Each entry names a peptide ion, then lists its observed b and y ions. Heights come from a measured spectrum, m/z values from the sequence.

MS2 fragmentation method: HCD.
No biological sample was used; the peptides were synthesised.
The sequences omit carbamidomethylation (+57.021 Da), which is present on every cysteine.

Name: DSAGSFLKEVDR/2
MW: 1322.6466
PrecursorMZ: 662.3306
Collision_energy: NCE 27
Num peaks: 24
175.12 67 y(1)+
203.07 18 b(2)+
274.10 6 b(3)+
290.15 9 y(2)+
331.12 17 b(4)+
389.21 26 y(3)+
418.16 14 b(5)+
453.76 14 y(7)++
497.27 28 y(8)++
518.26 49 y(4)+
525.78 70 y(9)++
561.30 100 y(10)++
565.23 13 b(6)+
646.35 73 y(5)+
678.31 15 b(7)+
759.44 58 y(6)+
806.40 2 b(8)+
906.50 43 y(7)+
935.45 10 b(9)+
993.54 23 y(8)+
1034.52 9 b(10)+
1050.56 41 y(9)+
1121.59 12 y(10)+
1149.54 26 b(11)+

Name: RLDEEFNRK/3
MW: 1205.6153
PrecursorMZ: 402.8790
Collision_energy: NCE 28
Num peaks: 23
147.11 3 y(1)+
152.11 1 y(2)++
209.13 4 y(3)++
257.63 1 b(4)++
270.19 14 b(2)+
282.67 39 y(4)++
303.21 8 y(2)+
347.19 8 y(5)++
385.22 99 b(3)+
411.71 9 y(6)++
417.26 64 y(3)+
469.22 2 y(7)++
514.26 100 b(4)+
525.76 2 y(8)++
530.76 9 b(8)++
564.33 79 y(4)+
643.30 60 b(5)+
693.37 15 y(5)+
790.37 3 b(6)+
822.41 2 y(6)+
904.42 1 b(7)+
937.44 2 y(7)+
1050.52 1 y(8)+

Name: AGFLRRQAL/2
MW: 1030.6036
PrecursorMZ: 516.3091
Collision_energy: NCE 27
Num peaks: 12
132.10 60 y(1)+
203.14 55 y(2)+
276.13 70 b(3)+
331.20 15 y(3)+
351.21 97 b(6)++
389.22 13 b(4)+
415.24 64 b(7)++
450.76 100 b(8)++
452.28 11 y(7)++
480.79 18 y(8)++
487.30 72 y(4)+
545.32 31 b(5)+

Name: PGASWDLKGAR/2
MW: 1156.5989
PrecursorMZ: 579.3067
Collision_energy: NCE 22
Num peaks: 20
155.08 18 b(2)+
175.12 21 y(1)+
226.12 45 b(3)+
303.18 40 y(3)+
313.15 31 b(4)+
431.27 22 y(4)+
466.75 25 y(8)++
499.23 21 b(5)+
502.27 86 y(9)++
530.78 100 y(10)++
544.36 75 y(5)+
614.26 73 b(6)+
659.38 65 y(6)+
727.34 16 b(7)+
845.46 56 y(7)+
855.44 38 b(8)+
932.49 47 y(8)+
983.49 11 b(10)+
1003.53 19 y(9)+
1060.55 30 y(10)+

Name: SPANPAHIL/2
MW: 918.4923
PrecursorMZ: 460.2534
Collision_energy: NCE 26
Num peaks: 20
132.10 6 y(1)+
185.09 47 b(2)+
245.19 21 y(2)+
256.13 34 b(3)+
275.67 4 y(5)++
332.69 1 y(6)++
338.16 61 b(7)++
368.21 2 y(7)++
370.17 38 b(4)+
382.24 19 y(3)+
394.71 33 b(8)++
416.74 100 y(8)++
453.28 5 y(4)+
538.26 12 b(6)+
550.33 92 y(5)+
664.38 43 y(6)+
675.32 57 b(7)+
735.41 60 y(7)+
788.40 5 b(8)+
832.47 4 y(8)+